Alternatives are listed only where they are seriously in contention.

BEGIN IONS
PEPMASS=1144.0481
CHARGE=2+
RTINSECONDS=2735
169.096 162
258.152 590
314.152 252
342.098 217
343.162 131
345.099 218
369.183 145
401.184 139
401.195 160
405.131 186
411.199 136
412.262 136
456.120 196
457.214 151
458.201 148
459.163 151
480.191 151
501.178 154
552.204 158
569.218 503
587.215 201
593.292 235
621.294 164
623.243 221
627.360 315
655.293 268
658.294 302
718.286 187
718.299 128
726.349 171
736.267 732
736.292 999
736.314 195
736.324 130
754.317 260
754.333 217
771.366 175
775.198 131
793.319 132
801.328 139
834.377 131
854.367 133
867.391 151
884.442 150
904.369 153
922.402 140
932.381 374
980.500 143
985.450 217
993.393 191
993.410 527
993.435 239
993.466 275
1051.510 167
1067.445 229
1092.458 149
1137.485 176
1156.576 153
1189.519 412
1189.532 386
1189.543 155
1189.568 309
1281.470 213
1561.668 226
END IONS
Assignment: EDDNIAIIDVPVPSFSDSDPAA
Estimated confidence: good, 90%
Calculated mass: 2286.0540 Da
Precursor error: +12.1 ppm
Explained intensity: 30%
Bonds covered: 8 of 21
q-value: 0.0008
Protein: Integral membrane protein 2A (ITM2A, O43736)
Residues: 119-140
Precursor neutral mass: 2286.082 Da
Stretches of unproven order: E1-I5, D9-V10, P13-D19, P20-A22
Fragment annotation: 258.15 = y_3; 993.41 = y_10; 569.22 = b_5-H2O; 1189.53 = y_12; 658.29 = b_6; 345.10 = internal-DDN; 342.10 = b_3-H2O; 754.33 = b_7-NH3; 587.22 = b_5; 456.12 = b_4-H2O; 405.13 = internal-SDSD; 771.37 = b_7; 867.39 = b_8-NH3; 884.44 = b_8; 1092.46 = y_11; 412.26 = internal-NIAI; 343.16 = internal-DNI

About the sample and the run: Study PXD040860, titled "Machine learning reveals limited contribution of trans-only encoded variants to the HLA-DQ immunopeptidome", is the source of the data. Organism(s): Homo sapiens. The sample: run type: fraction series; strain: IHW09063; material: HLA-homozygous B lymphoblastoid cells; medium: RPMI with 15% fetal bovine serum and sodium pyruvate; extract: HLA-DQ-bound peptides (SPVL3 antibody affinity eluate); fraction: RP-HPLC fraction 25. Enzyme: none (no digestion step). Spectrometer: TripleTOF 5600.